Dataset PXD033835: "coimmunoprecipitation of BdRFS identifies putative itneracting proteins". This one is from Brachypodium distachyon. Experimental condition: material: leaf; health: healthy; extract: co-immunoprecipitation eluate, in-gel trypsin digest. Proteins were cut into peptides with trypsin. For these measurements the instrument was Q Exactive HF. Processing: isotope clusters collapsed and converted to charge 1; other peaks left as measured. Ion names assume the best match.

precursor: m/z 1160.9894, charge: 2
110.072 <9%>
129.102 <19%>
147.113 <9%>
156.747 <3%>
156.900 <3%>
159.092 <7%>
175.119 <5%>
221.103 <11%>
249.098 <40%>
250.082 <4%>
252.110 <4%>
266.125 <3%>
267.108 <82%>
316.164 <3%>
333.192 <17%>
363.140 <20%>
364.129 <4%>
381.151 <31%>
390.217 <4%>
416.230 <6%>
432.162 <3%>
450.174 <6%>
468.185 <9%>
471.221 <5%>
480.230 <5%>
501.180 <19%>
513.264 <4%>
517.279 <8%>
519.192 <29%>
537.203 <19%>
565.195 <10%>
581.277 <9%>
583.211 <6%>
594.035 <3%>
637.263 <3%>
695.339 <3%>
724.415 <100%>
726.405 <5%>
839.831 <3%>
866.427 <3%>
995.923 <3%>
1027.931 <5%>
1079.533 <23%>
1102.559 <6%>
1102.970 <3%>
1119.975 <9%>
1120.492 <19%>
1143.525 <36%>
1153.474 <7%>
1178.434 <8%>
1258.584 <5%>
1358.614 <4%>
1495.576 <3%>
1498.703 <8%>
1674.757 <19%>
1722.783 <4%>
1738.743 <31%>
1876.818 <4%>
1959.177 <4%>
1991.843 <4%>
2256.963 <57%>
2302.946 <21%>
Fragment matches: 147.113: y1 +K, 333.192: y2 +W, 480.230: y3 +M[Oxidation], 581.277: y4 +T, 1143.525: y8, 1258.584: y9 +D, 1738.743: y13, 1027.931: y16++ +NSS[Formyl], 267.108: b2 +EH, 381.151: b3 +N, 468.185: b4 +S, 583.211: b5 +S[Formyl], 1178.434: b10, 129.102: y1-H2O, 316.164: y2-NH3, 416.230: y3-CH4SO, 517.279: y4-CH4SO, 1876.818: y15-CH4SO, 249.098: b2-H2O, 363.140: b3-H2O, 364.129: b3-NH3, 450.174: b4-H2O, 565.195: b5-H2O, 252.110: internal HN, 110.072: imm H, 159.092: imm W
Proposed peptide: EHNSS[Formyl]PGYYDGRYWTM[Oxidation]WK (confidence 0.90)
Molecular formula: C105H137N27O32S
Precursor mass error: -0.1 ppm
Backbone bonds with an ion: 10 of 17
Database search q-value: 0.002
Observed mass: 2319.964 Da